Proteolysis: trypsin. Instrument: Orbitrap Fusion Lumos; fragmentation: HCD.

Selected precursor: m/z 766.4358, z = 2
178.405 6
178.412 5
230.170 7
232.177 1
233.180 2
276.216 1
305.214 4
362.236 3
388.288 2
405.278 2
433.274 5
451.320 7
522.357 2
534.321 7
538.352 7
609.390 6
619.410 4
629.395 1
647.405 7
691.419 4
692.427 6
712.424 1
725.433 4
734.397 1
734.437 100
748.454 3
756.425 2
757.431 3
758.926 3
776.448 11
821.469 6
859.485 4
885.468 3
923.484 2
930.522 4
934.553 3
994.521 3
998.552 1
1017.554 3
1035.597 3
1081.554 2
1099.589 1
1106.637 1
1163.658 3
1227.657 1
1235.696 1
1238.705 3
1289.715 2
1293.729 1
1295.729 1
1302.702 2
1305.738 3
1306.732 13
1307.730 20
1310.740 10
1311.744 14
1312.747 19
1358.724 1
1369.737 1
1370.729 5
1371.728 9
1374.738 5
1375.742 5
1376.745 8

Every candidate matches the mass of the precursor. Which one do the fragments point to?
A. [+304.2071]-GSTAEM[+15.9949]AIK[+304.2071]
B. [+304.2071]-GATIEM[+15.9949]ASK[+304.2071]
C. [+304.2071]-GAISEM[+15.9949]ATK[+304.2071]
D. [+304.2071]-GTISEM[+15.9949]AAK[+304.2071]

Best fit: B
In terms of matched b and y ions, the counts are 3 for A, 14 for B, 5 for C and 4 for D.

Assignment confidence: 99%
Peak assignments:
| m/z | ion |
|---|---|
| 734.44 | prec-CH4SO++ |
| 776.45 | b5 |
| 647.41 | b4 |
| 451.32 | y1 |
| 534.32 | b3 |
| 538.35 | y2 |
| 821.47 | y5-CH4SO |
| 692.43 | y4-CH4SO |
| 609.39 | y3 |
| 433.27 | b2 |
| 859.49 | b6-CH4SO |
| 619.41 | a4 |
| 305.21 | tag ion |
| 930.52 | b7-CH4SO |
| 1017.55 | b8-CH4SO |
| 362.24 | b1 |
| 748.45 | a5 |
| 934.55 | y6-CH4SO |
| 994.52 | b7 |
| 885.47 | y5 |
| 1035.60 | y7-CH4SO |
| 757.43 | prec-H2O++ |
| 923.48 | b6 |
| 756.43 | y4 |
| 405.28 | a2 |
| 1081.55 | b8 |
| 1106.64 | y8-CH4SO |
| 998.55 | y6 |
| 629.40 | b4-H2O |